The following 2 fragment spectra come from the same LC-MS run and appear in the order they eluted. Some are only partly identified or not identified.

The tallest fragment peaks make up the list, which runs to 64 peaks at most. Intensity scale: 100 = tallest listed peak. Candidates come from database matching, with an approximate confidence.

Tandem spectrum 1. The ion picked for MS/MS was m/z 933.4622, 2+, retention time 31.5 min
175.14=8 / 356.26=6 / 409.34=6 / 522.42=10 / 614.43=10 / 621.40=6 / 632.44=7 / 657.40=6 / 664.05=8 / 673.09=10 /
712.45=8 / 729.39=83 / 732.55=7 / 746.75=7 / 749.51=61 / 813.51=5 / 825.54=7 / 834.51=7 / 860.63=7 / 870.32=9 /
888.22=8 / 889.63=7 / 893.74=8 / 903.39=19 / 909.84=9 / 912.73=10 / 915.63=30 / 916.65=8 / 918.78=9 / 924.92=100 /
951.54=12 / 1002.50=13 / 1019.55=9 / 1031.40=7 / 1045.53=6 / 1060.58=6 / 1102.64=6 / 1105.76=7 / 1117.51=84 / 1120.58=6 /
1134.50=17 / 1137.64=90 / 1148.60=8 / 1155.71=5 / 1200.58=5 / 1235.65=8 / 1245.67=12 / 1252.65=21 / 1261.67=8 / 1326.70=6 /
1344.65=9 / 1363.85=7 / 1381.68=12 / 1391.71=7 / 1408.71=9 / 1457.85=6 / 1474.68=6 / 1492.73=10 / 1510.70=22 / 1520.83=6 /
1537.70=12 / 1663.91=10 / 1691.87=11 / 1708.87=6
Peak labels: 175.14 y1, 409.34 y3, 522.42 y4, 621.40 y5, 749.51 y6, 951.54 y8, 1137.64 y9, 1252.65 y10, 1381.68 y11, 1510.70 y12, 356.26 b3, 614.43 b5, 729.39 b6, 915.63 b7, 1002.50 b8, 1117.51 b9, 1245.67 b10, 1344.65 b11, 673.09 b11^2, 1457.85 b12, 1691.87 b14, 732.55 y6-NH3, 1120.58 y9-NH3, 1235.65 y10-NH3, 1363.85 y11-H2O, 1492.73 y12-H2O, 860.63 y14-H2O^2, 712.45 b6-NH3, 1326.70 b11-H2O, 1663.91 a14, 924.92 prec-H2O^2, 916.65 b7 M+1
Peptide call: [Carbamidomethyl]-AAREEDWSDKVLSFR
Posterior probability: 65%
Competing matches: other 35%

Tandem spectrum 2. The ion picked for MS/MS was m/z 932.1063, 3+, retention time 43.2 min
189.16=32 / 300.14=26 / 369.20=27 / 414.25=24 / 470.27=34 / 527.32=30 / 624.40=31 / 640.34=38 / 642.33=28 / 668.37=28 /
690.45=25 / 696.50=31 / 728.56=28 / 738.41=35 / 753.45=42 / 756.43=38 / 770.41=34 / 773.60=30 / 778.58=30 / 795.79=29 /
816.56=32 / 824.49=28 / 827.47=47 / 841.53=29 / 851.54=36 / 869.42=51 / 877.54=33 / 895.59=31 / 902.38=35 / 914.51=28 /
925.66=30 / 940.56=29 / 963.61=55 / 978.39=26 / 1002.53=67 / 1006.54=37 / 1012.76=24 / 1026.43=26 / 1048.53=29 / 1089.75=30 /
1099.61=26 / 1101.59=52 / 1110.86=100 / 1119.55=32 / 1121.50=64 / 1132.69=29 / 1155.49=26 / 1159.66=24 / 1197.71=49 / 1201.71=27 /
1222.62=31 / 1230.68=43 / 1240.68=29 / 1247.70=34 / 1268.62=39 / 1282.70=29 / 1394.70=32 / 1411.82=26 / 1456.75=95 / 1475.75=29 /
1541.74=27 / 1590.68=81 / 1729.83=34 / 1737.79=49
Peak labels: 816.56 y6, 1002.53 y8, 1101.59 y9, 1230.68 y10, 1456.75 y12, 1729.83 y15, 963.61 y17^2, 300.14 b3, 527.32 b5, 642.33 b6, 770.41 b8, 869.42 b9, 624.40 b6-H2O, 753.45 b8-NH3, 851.54 b9-H2O, 1048.53 b11-NH3, 841.53 a9
Peptide call: IDALNDAGVPVGDTPEEVADH[Carbamidomethyl]VEDFL
Posterior probability: 20%
Competing matches: IDALNDAGVPVGDTPEEVADHVED[Carbamidomethyl]FL 10%; IDALNDAGVPVGDTPEEVADHVE[Carbamidomethyl]DFL 5%; other 65%

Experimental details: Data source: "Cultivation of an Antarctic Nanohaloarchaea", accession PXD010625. Cell pellet bead-beaten in RIPA buffer; proteins separated on 3-8% Tris-acetate gel, silver-stained, sliced by size range, reduced, alkylated, trypsin-digested in gel; nanoLC-MS/MS on Orbitrap Fusion Lumos. Experimental condition: run type: fraction series; organism: Candidatus Nanohaloarchaeum antarcticus with Halorubrum lacusprofundi (enrichment co-culture); material: cells (whole cell protein extract); extract: SDS-PAGE gel slice, in-gel trypsin digest; fraction: gel slice below 52 kDa. The protease here was trypsin. Acquisition instrument: Orbitrap Fusion Lumos. Fragments were measured at unit resolution, so match them within 0.5 m/z.